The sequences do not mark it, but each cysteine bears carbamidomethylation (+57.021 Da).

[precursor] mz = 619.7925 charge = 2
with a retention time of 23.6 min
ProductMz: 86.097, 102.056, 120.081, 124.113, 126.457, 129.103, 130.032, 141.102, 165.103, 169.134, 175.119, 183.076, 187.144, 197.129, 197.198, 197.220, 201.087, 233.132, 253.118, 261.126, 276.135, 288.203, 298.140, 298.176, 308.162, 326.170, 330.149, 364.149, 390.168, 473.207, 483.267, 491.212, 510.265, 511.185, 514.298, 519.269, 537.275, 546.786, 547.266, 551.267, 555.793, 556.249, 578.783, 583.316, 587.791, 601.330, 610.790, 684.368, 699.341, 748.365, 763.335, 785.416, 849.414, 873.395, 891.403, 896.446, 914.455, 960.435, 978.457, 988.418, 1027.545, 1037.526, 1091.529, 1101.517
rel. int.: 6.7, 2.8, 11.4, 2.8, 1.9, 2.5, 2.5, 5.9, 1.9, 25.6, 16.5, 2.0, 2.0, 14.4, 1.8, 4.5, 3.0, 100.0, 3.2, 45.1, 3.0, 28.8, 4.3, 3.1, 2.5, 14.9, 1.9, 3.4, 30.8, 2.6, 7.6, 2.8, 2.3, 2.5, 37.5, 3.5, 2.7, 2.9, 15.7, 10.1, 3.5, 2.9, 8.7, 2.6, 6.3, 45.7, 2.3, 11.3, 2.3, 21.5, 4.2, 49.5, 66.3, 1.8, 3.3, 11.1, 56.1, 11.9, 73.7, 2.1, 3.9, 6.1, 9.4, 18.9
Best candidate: M[Oxidation]LETM[Oxidation]SPEIR
Match probability: 99%
Also possible: none
Chemical formula: C50H87N13O19S2; Calculated monoisotopic mass: 1237.5683 Da; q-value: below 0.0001; Source protein: MIF4G domain-containing protein (SMACR_02142, A0A8S8ZRA9); Species: Sordaria macrospora; Stretches of unproven order: P7-E8
Interpreted peaks:
* 86.097 = L/I immonium
* 102.056 = E immonium
* 175.119 = y1+
* 197.129 = b2-CH4SO+
* 233.132 = a2+
* 261.126 = b2+
* 288.203 = y2+
* 326.170 = b3-CH4SO+
* 390.168 = b3+
* 473.207 = b4-H2O+
* 491.212 = b4+
* 514.298 = y4+
* 583.316 = y5-H2O+
* 587.791 = parent-CH4SO++
* 601.330 = y5+
* 610.790 = parent-H2O++
* 684.368 = y6-CH4SO+
* 748.365 = y6+
* 785.416 = y7-CH4SO+
* 849.414 = y7+
* 914.455 = y8-CH4SO+
* 960.435 = y8-H2O+
* 978.457 = y8+
* 1027.545 = y9-CH4SO+
* 1091.529 = y9+

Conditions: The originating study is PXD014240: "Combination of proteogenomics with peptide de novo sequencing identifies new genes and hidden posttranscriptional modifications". The specimen is from Sordaria macrospora. Recorded for this sample: strain: R19027 (wild type); genotype: wild type; genome: PRJNA391581; material: mycelium; time: 7 days; medium: BMM liquid medium; method: trypsin digestion, pH 8. Digestion enzyme: trypsin.